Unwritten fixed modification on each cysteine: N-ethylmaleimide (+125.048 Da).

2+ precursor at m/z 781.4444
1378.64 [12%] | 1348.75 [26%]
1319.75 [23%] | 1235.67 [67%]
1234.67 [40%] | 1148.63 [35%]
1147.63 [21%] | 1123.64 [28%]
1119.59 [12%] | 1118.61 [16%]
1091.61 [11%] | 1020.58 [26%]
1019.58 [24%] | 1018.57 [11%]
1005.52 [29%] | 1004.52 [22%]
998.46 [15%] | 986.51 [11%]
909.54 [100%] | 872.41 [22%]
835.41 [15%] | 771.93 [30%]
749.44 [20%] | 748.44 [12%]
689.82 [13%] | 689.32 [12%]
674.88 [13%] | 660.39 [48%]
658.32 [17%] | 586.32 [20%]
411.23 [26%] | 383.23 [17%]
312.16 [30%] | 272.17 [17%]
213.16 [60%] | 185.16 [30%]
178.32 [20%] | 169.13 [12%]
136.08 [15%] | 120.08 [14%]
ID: IEPVDVPLLPSSPAK (probable)
Formula: C72H120N16O22 | Calculated mass: 1560.8763 Da | Cleavages seen: 4 of 14
Fragment assignments: 312.16 = internal PVD, 411.23 = internal PVDV, 586.32 = y6, 660.39 = y13(2+), 909.54 = y9, 1123.64 = y11, 1319.75 = y13

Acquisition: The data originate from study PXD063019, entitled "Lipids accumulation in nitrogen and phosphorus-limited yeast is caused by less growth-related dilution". The study's record names Yarrowia lipolytica and Rhodotorula toruloides. Sample conditions: strain: IFO0880; material: cells; method: label-free data-dependent acquisition, Orbitrap Fusion Lumos. Cleavage enzyme: trypsin. These are HCD spectra.